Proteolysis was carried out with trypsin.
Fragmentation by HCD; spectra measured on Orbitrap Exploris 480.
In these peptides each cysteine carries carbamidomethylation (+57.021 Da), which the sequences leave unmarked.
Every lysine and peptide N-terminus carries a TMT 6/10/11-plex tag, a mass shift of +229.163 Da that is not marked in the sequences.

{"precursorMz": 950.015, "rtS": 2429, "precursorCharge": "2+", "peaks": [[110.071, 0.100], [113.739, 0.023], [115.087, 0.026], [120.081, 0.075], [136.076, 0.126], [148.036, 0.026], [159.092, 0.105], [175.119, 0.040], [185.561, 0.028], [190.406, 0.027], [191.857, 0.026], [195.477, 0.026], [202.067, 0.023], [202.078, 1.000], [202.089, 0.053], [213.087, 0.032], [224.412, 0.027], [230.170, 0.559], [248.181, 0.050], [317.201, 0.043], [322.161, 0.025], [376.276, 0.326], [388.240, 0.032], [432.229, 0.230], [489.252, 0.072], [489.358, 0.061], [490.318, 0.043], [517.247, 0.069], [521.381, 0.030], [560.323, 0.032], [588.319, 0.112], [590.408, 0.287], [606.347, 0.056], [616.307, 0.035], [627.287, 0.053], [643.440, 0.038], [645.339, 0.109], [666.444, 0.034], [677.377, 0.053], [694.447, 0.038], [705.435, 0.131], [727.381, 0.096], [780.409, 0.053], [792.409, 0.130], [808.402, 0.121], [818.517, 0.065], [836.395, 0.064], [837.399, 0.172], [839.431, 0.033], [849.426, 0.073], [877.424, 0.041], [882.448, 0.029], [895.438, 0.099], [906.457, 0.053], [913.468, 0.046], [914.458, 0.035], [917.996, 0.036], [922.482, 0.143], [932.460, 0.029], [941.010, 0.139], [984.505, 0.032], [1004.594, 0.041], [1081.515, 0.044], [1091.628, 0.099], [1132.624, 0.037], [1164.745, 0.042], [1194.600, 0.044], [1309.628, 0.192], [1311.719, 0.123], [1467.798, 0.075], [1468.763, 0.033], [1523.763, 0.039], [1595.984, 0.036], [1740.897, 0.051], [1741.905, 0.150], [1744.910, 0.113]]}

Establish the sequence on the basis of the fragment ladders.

From precursor m/z 950.015 and charge 2+, the neutral mass comes to 1898.015 Da.

y ladder from the C-terminus, baseline water + proton = 19.018:
y1 376.276: +357.258 = K(+229.16)
y2 489.358: +113.082 = L/I
y3 590.408: +101.050 = T
y4 705.435: +115.027 = D
y5 818.517: +113.082 = L/I
y6 1004.594: +186.077 = W
y7 1091.628: +87.034 = S
y9 1311.719: +220.091 = a gap consistent with G + Y
y11 1467.798: +156.079 = a gap consistent with G + V
Gap between the last y ion and the whole peptide (MH+): 431.22 = a gap consistent with A + M, or D + S, after taking off the terminal +229.16

We read the b series from the N-terminus, starting from a proton (1.007):
b1 317.201: +316.194 = S with the terminal +229.16
b2 432.229: +115.028 = D
b3 489.252: +57.023 = G
b4 588.319: +99.067 = V
b5 645.339: +57.020 = G
b6 808.402: +163.063 = Y
b7 895.438: +87.036 = S
b8 1081.515: +186.077 = W
b9 1194.600: +113.085 = L/I
b10 1309.628: +115.028 = D
b12 1523.763: +214.135 = a gap consistent with L/I + T
The gap from the last b ion to the whole peptide (MH+, less water) is 357.25, which corresponds to K(+229.16)

Result: SDGVGYSWIDTLK, 1898.019 Da (calculated). Note that the steps do not separate L from I.

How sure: high, 99%
Fragment ions: 136.08 Y immonium | 159.09 W immonium | 230.17 cleaved tag | 317.20 b1 | 376.28 y1 | 432.23 b2 | 489.25 b3 | 489.36 y2 | 560.32 a4 | 588.32 b4 | 590.41 y3 | 645.34 b5 | 705.44 y4 | 780.41 a6 | 808.40 b6 | 818.52 y5 | 877.42 b7-18 | 895.44 b7 | 941.01 precursor-18(2+) | 1004.59 y6 | 1081.52 b8 | 1091.63 y7 | 1194.60 b9 | 1309.63 b10 | 1311.72 y9 | 1467.80 y11 | 1523.76 b12